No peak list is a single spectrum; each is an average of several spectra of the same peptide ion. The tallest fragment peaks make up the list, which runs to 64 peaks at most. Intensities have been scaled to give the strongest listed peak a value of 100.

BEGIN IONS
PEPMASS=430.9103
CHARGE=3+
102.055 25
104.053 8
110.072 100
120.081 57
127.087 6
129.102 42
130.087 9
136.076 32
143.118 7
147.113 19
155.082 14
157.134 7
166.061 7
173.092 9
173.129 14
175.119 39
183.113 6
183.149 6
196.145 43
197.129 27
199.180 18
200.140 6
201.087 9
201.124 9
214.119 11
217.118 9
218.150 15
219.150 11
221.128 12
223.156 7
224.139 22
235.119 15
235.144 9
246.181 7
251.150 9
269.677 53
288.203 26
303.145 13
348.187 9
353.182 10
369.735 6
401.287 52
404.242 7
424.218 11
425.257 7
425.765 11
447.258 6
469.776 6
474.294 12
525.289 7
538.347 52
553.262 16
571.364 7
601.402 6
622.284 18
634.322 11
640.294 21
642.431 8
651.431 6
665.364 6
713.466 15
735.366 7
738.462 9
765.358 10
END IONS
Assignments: 175.12 y1 +R, 288.20 y2 +L, 401.29 y3 +I, 642.43 y6 +AVA, 713.47 y7 +A, 425.77 y8 2+ +H, 474.29 y9 2+ +P, 201.12 a2, 110.07 immonium H
Peptide candidates:
- IDDPHAAVAILR: 99%
Chemical formula: C57H95N17O17; Share of listed intensity explained: 25%

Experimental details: Sample organism: Escherichia coli. Fragmented by HCD.